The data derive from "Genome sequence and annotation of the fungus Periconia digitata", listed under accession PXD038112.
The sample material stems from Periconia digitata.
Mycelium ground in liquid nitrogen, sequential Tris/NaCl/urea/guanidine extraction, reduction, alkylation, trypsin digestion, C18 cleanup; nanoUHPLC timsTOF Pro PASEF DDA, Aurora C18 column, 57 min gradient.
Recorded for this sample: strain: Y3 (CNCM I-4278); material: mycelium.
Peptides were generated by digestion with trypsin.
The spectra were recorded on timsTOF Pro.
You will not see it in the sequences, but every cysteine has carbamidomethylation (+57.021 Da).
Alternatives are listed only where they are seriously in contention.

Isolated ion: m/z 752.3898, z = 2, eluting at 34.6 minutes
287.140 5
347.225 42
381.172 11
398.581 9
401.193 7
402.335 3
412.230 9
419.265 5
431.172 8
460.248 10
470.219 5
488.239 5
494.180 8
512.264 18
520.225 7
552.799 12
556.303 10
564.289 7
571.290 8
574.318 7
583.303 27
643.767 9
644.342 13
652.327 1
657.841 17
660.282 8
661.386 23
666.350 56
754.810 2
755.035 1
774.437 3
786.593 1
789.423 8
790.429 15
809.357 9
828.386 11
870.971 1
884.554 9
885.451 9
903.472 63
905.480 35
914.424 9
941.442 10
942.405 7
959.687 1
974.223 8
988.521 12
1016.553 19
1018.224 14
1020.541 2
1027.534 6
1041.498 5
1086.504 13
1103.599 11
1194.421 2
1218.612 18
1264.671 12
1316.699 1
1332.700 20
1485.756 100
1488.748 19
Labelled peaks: 347.225 = y3 +SLK | 789.423 = y7 | 903.472 = y8 +N | 1016.553 = y9 +I | 1103.599 = y10 +S | 1218.612 = y11 +D | 666.350 = y12²⁺ +L | 885.451 = y8-H2O | 657.841 = y12-NH3²⁺ | 470.219 = b5-H2O | 583.303 = b6-H2O
Best hit: ATLDSINEELASLK (confident)
Molecular formula: C64H110N16O25 | Precursor error: -11.8 ppm | Intensity explained: 34% | Cleavages seen: 7 of 13 | From protein: Uncharacterized protein (PDIGIT_LOCUS4824, A0A9W4XNP3) | Taxon: Periconia digitata